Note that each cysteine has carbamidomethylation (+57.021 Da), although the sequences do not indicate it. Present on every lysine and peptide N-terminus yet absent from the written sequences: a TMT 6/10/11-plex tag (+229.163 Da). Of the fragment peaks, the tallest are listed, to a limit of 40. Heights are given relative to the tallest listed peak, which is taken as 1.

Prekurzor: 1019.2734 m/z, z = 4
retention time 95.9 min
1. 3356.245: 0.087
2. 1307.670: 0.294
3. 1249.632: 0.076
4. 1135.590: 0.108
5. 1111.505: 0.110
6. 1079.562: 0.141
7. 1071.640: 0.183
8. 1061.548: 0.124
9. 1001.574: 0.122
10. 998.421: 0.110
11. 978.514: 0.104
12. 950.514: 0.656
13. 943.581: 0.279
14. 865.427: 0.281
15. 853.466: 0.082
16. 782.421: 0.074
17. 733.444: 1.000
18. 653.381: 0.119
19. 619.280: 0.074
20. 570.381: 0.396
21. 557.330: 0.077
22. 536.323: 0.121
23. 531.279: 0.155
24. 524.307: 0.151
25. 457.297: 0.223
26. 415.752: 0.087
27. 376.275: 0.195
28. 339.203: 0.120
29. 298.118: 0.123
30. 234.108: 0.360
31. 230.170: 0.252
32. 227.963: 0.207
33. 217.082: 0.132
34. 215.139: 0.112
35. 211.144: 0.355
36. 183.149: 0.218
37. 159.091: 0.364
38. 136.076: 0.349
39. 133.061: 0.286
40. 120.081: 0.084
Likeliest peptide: QVIYPIQLNSSIEWYQNTPPAEHSYSELPLLTN (fairly high, 90%)
PTMs: only the fixed ones | Theoretical neutral mass: 4073.0625 Da | Explained intensity: 58% | Bond coverage: 8 of 32 | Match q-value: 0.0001 | Residues whose order the peaks leave open: Q1-V2, P5-I6, L8-L28, P29-L31
Fragment matches:
y1 133.061
Imm-Y 136.076
Imm-W 159.091
internal PI-CO 183.149
internal PI 211.144
internal LT 215.139
y2-NH3 217.082
whole tag 230.170
y2 234.108
internal PIQ 339.203
b2 457.297
y5 557.330
b3 570.381
internal PPAEHS 619.280
y6-NH3 653.381
b4 733.444
b6 943.581
b7 1071.640

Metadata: Sample species: Drosophila melanogaster. Experimental condition: material: embryos; time: 18-24 h after egg laying; extract: anti-HA immunoprecipitation; mixed conditions: BRWD3-HA IP and Oregon-R control IP, 3 replicates each. Peptides were produced with trypsin as the protease. Run on Orbitrap Fusion, fragmented with HCD.